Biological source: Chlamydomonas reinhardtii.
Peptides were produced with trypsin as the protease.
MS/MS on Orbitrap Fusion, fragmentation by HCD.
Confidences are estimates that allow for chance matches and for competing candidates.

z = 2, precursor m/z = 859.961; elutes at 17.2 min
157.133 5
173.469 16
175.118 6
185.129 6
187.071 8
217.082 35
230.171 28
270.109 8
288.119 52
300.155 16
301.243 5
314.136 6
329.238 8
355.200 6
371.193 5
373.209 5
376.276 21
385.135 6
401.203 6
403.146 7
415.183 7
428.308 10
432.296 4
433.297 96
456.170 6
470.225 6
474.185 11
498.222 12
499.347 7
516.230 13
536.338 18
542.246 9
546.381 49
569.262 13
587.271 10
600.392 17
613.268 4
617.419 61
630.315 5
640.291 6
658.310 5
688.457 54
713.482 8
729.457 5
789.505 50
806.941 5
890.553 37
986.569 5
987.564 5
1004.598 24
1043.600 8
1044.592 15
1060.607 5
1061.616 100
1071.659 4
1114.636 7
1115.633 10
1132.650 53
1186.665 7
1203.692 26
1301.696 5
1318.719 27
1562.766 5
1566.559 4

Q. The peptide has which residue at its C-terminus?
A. Lysine, i.e. K.

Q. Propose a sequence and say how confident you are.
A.
  TDALDAAGNTTAAIGK(+229.16): almost certain

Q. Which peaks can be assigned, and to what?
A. y1 = 376.28, y2 = 433.30, y3 = 546.38, y4 = 617.42, y5 = 688.46, y6 = 789.51, y7 = 890.55, y8 = 1004.60, y9 = 1061.62, y10 = 1132.65, y11 = 1203.69, y12 = 1318.72, b2 = 217.08, b3 = 288.12, b4 = 401.20, b5 = 516.23, b6 = 587.27, b7 = 658.31, y4-NH3 = 600.39, y8-NH3 = 987.56, y9-H2O = 1043.60, y9-NH3 = 1044.59, y10-H2O = 1114.64, y10-NH3 = 1115.63, y11-NH3 = 1186.67, y12-NH3 = 1301.70, b3-H2O = 270.11, b5-H2O = 498.22, b6-H2O = 569.26, b7-H2O = 640.29, a4 = 373.21, internal AL-CO = 157.13, internal AL = 185.13, internal DA = 187.07, internal DAL = 300.16, internal ALDA = 371.19, internal DALD = 415.18, cleaved tag = 230.17

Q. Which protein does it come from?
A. H(+)-exporting diphosphatase (CHLRE_09g394436v5, A8J0B0), residues 515 to 530; the same sequence is also encoded elsewhere (other genes: 1).

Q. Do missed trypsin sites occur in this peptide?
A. No site was missed.